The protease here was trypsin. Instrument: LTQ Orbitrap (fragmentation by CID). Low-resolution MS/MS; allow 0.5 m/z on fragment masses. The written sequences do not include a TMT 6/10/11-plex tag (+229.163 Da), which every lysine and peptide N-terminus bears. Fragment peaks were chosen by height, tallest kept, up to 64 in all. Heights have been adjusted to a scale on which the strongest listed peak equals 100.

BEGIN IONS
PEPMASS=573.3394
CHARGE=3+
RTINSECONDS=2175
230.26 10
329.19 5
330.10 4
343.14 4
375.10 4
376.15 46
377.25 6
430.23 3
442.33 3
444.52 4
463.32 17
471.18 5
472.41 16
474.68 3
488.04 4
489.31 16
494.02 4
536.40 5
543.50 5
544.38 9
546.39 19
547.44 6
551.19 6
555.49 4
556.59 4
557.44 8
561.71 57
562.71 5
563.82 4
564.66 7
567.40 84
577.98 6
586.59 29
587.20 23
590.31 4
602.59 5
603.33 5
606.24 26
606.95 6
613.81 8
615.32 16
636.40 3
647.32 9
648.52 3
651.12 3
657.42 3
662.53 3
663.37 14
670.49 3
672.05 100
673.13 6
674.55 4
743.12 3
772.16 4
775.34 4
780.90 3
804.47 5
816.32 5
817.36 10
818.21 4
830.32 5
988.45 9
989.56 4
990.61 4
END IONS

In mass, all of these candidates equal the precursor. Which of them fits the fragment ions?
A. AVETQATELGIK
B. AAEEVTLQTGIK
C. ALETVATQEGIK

Option B. Matched b and y ions by option: 5 for A, 9 for B and 6 for C.

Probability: 0.99
Annotated peaks:
* 672.05 = b11++
* 567.40 = precursor-H2O+++
* 376.15 = y1+
* 586.59 = b9++
* 606.24 = b10-H2O++
* 546.39 = y3+
* 463.32 = b7-H2O++
* 472.41 = b7++
* 489.31 = y2+
* 615.32 = b10++
* 647.32 = y4+
* 547.44 = y3+ isotope
* 377.25 = y1+ isotope
* 830.32 = b6+
* 775.34 = y5+
* 648.52 = y4+ isotope